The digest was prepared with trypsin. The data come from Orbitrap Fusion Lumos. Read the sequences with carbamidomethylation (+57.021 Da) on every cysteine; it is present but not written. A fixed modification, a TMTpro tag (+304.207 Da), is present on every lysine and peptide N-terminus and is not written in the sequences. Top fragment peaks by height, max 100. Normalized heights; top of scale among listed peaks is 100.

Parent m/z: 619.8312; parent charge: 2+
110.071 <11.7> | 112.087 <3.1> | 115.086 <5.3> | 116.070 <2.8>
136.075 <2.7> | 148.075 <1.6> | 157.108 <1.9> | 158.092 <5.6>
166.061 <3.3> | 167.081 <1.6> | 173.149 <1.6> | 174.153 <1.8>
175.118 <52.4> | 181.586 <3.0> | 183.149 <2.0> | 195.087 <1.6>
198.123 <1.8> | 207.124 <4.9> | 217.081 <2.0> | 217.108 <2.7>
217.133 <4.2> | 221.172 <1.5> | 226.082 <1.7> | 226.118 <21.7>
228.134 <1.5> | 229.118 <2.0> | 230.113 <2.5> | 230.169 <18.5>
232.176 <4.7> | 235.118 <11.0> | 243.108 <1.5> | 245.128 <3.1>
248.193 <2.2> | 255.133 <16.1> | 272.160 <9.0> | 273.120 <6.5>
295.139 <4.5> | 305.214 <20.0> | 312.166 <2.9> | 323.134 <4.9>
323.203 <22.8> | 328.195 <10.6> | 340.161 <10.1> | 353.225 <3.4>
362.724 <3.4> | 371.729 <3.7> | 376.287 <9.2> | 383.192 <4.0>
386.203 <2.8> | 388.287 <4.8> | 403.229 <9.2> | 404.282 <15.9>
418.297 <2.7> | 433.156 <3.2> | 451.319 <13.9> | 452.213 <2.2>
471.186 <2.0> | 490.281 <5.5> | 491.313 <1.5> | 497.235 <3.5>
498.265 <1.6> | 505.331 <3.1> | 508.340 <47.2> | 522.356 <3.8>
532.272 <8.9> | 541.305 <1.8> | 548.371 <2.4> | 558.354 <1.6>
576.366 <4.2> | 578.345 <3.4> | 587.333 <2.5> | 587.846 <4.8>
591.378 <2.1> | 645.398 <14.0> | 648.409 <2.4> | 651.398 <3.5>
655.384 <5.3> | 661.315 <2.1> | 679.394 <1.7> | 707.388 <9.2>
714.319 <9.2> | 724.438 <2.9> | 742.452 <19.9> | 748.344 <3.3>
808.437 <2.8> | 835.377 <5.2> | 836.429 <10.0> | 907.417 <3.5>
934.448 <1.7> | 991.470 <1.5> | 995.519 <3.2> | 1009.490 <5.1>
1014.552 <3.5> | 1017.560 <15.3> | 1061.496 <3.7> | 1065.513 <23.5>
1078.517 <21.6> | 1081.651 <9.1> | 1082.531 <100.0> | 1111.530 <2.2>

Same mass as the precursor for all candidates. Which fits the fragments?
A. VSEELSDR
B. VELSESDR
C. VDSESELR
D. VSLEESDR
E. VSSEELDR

Answer: E
The b and y ion matches total 5 for A, 3 for B, 3 for C, 5 for D and 11 for E.

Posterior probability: 99%
Ions assigned: 175.118 (y1), 305.214 (cleaved tag), 404.282 (b1), 836.429 (b5), 376.287 (a1), 707.388 (b4), 403.229 (y3), 532.272 (y4), 273.120 (y2-NH3), 158.092 (y1-NH3), 835.377 (y7), 578.345 (b3), 748.344 (y6), 112.087 (Imm-R-NH3), 808.437 (a5), 386.203 (y3-NH3), 661.315 (y5), 157.108 (y1-H2O), 679.394 (a4), 491.313 (b2)